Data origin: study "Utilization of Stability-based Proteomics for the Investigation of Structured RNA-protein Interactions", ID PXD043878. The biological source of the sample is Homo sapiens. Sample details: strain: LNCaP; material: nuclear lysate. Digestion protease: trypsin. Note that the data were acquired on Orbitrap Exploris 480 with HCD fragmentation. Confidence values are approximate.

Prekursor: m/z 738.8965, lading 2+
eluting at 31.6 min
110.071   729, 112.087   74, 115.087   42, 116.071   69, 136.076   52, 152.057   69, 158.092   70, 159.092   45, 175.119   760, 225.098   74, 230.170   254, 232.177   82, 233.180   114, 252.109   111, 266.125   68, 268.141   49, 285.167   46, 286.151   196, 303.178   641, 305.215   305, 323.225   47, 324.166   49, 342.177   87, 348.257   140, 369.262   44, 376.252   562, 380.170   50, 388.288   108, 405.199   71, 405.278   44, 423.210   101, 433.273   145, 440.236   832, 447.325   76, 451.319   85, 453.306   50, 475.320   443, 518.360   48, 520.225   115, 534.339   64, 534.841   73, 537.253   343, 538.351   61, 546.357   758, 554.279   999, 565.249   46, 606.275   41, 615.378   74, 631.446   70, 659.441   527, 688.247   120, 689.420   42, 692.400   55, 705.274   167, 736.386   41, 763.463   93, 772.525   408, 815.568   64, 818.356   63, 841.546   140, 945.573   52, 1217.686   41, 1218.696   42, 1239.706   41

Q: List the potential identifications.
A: [+304.2071]-AVAILC[+47.9847]NHQR (prob. 90%)

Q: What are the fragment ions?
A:
554.279 → y4
440.236 → y3
175.119 → y1
546.357 → b3
110.071 → immonium H
303.178 → y2
376.252 → b1
659.441 → b4
475.320 → b2
772.525 → b5
537.253 → y4-NH3
305.215 → tag ion
286.151 → y2-NH3
705.274 → y5
348.257 → a1
688.247 → y5-NH3
252.109 → NH internal
423.210 → y3-NH3
447.325 → a2
112.087 → immonium R-NH3
158.092 → y1-NH3
631.446 → a4
266.125 → HQ internal
818.356 → y6
380.170 → NHQ internal
518.360 → a3
285.167 → y2-H2O

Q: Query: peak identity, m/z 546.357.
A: What appears at m/z 546.357 is b3, namely the first 3 residues (AVA), charge 1+.

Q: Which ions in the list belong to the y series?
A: y1, y2, y3, y4, y5 and y6.

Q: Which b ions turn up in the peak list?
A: b1, b2, b3, b4 and b5.